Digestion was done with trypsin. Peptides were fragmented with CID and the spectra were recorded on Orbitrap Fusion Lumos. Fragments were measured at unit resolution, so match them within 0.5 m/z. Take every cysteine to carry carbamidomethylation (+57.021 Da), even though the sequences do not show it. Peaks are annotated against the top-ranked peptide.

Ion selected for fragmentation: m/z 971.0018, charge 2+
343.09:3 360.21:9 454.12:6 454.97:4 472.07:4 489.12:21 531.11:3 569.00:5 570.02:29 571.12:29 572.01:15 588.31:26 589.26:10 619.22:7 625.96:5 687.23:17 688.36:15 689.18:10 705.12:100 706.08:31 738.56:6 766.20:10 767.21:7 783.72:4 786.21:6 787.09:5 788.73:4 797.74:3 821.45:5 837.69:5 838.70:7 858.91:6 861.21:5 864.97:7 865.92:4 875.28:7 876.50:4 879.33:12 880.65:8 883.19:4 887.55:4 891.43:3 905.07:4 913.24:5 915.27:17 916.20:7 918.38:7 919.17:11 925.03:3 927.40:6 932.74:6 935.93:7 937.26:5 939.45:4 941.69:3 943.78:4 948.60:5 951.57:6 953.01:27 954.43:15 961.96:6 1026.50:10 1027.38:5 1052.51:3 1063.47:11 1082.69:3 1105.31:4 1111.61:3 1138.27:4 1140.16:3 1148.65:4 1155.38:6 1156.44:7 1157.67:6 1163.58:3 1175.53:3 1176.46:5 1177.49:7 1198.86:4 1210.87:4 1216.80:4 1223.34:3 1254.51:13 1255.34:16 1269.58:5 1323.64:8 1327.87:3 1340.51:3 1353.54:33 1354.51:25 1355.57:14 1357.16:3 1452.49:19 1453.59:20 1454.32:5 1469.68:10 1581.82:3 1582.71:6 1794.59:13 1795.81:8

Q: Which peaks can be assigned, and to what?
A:
mz,ion
360.21,y_3 +NVK
489.12,y_4 +E
588.31,y_5 +V
687.23,y_6 +V
786.21,y_7 +V
915.27,y_8 +E
1175.53,y_10 +LF
1469.68,y_12 +M[+15.9949]F
821.45,y_14 2+ +TA
619.22,b_6
766.20,b_7 +F
879.33,b_8 +L
1026.50,b_9 +F
1155.38,b_10 +E
1254.51,b_11 +V
1353.54,b_12 +V
1452.49,b_13 +V
343.09,y_3-NH3
454.12,b_5-H2O
861.21,b_8-H2O
961.96,parent-H2O 2+
589.26,y_5 M+1
916.20,y_8 M+1
1027.38,b_9 M+1
1354.51,b_12 M+1
1453.59,b_13 M+1

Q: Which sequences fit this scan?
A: [+42.0106]-AVSTAM[+15.9949]FLFEVVVENVK
Confidence: very high

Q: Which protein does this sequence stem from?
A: DUF4776 domain-containing protein (PIBRA_LOCUS12859, A0A9P0XHY4, Pieris brassicae), residues 2 to 18 (other genes whose proteins hold it: 1).

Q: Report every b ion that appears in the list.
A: b6, b7, b8, b9, b10, b11, b12 and b13.

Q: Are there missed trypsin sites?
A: The peptide contains none.